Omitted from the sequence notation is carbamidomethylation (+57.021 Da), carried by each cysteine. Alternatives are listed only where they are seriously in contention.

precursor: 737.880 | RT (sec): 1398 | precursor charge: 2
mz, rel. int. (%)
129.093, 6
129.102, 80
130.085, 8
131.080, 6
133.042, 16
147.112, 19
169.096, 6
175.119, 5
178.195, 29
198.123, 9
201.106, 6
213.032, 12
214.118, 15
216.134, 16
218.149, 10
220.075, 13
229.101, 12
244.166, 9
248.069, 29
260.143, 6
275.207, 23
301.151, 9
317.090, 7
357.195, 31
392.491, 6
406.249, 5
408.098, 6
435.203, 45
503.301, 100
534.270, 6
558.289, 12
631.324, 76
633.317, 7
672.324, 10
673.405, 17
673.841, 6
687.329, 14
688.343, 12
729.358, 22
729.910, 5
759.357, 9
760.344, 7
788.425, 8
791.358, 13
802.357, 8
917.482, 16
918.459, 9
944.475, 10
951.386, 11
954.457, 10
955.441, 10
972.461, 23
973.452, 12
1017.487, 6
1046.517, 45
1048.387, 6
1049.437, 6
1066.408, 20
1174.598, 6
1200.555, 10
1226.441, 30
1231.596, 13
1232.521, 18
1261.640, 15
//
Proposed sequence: VNSKEEN(+0.98)GIPMKK
Confidence: 0.99
Chemical formula: C62H107N17O22S; Monoisotopic mass: 1473.7497 Da; Cleavages seen: 11 of 12; From protein: Inorganic pyrophosphatase 2, mitochondrial (PPA2, Q9H2U2); Position in protein: 70-82; Taxon: Homo sapiens; Residues the ladder does not order: G8-I9
Assigned peaks: 147.112 = y1; 275.207 = y2; 406.249 = y3; 503.301 = y4; 673.405 = y6; 788.425 = y7; 917.482 = y8; 1046.517 = y9; 1174.598 = y10; 1261.640 = y11; 631.324 = y11++; 688.343 = y12++; 214.118 = b2; 301.151 = b3; 558.289 = b5; 687.329 = b6; 802.357 = b7; 972.461 = b9; 1200.555 = b11; 129.102 = y1-H2O; 130.085 = y1-NH3; 954.457 = b9-H2O; 955.441 = b9-NH3; 729.358 = precursor-NH3++; 198.123 = int. SK-H2O; 201.106 = int. PM-CO; 216.134 = int. SK; 229.101 = int. PM; 260.143 = int. MK; 357.195 = int. PMK

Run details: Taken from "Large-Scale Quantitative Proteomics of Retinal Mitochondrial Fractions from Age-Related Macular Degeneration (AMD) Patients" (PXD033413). The sample analysed here came from Homo sapiens. Recorded for this sample: material: retinal pigment epithelium, organelle-enriched fraction; clinical group: early AMD (Minnesota Grading System stage 2). Enzyme: trypsin. For these measurements the instrument was Orbitrap Fusion Lumos.